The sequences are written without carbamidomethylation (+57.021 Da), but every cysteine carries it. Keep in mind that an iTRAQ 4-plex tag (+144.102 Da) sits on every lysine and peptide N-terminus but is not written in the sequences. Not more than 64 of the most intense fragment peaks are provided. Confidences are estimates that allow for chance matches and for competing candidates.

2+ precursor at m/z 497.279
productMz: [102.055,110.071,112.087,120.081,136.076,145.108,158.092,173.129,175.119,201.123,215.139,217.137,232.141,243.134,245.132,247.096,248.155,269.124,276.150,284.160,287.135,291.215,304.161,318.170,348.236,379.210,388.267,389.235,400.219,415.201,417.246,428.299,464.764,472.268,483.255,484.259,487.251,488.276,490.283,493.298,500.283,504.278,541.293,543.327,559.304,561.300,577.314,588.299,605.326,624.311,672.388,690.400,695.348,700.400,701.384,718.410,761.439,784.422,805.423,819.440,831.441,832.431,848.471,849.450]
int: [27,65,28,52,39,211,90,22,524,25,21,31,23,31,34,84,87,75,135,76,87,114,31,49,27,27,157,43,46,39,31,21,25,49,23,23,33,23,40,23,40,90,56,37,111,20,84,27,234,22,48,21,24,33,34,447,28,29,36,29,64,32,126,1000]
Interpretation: MLTSLER
Reliability: confident, 99%
Chemical formula: C39[13C]3H76N11[15N]O13S; Theoretical neutral mass: 992.5447 Da; Explained intensity: 52%; Bond coverage: 6 of 6; Order taken from the database: none
Fragment annotation: 175.119 is y(1) +R; 304.161 is y(2) +E; 417.246 is y(3) +L; 504.278 is y(4) +S; 605.326 is y(5) +T; 718.410 is y(6) +L; 276.150 is b(1) +M; 389.235 is b(2) +L; 490.283 is b(3) +T; 577.314 is b(4) +S; 690.400 is b(5) +L; 819.440 is b(6) +E; 158.092 is y(1)-NH3; 287.135 is y(2)-NH3; 400.219 is y(3)-NH3; 487.251 is y(4)-NH3; 588.299 is y(5)-NH3; 700.400 is y(6)-H2O; 701.384 is y(6)-NH3; 472.268 is b(3)-H2O; 559.304 is b(4)-H2O; 672.388 is b(5)-H2O; 248.155 is a(1); 488.276 is parent-H2O 2+; 173.129 is int. SL-CO; 201.123 is int. SL; 215.139 is int. LT; 243.134 is int. LE; 102.055 is immonium E; 112.087 is immonium R-NH3; 145.108 is cleaved tag

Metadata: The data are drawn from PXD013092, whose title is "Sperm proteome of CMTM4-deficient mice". In terms of species, the sample is from Mus musculus. Conditions of this sample: material: sperm; itraq mix: Cmtm4 knockout and wild type. Cleaved with trypsin. Analysis was carried out on Q Exactive.